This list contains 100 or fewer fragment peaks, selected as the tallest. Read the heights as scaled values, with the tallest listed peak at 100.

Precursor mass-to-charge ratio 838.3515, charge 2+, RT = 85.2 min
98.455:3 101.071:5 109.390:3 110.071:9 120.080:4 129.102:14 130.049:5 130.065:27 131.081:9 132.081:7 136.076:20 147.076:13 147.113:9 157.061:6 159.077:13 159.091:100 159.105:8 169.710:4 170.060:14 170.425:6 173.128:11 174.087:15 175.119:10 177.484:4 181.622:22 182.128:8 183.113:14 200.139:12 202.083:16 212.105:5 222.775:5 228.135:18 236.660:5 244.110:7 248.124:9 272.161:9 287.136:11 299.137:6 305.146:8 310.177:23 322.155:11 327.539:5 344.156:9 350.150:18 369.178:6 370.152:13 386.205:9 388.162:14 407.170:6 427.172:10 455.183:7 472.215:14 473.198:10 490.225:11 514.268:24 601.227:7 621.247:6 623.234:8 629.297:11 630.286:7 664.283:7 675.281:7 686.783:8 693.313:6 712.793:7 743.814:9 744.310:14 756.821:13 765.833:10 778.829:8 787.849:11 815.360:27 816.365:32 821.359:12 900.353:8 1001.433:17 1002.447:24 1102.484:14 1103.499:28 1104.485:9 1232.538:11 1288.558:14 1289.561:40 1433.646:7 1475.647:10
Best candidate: NSWGETWGEN[+0.9840]GFYK
Match confidence: near certain
Chemical formula: C77H98N18O25
Theoretical neutral mass: 1674.6951 Da
Error: -3.9 ppm
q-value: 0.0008
Precursor neutral mass: 1674.688 Da
Assignments: 147.11 -> y1, 310.18 -> y2, 514.27 -> y4, 629.30 -> y5, 815.36 -> y7, 1001.43 -> y8, 1102.48 -> y9, 1288.56 -> y11, 202.08 -> b2, 388.16 -> b3, 675.28 -> b6, 129.10 -> y1-H2O, 370.15 -> b3-H2O, 427.17 -> b4-H2O, 900.35 -> b8-H2O, 174.09 -> a2, 120.08 -> Imm-F, 136.08 -> Imm-Y, 159.09 -> Imm-W

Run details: Sample: Arabidopsis thaliana. Conditions of this sample: genotype: DCS3 overexpression (HA tag); treatment: immunoprecipitation bait DCS3 (HA tag). The digesting enzyme was trypsin. Which instrument and fragmentation? Orbitrap Fusion and HCD.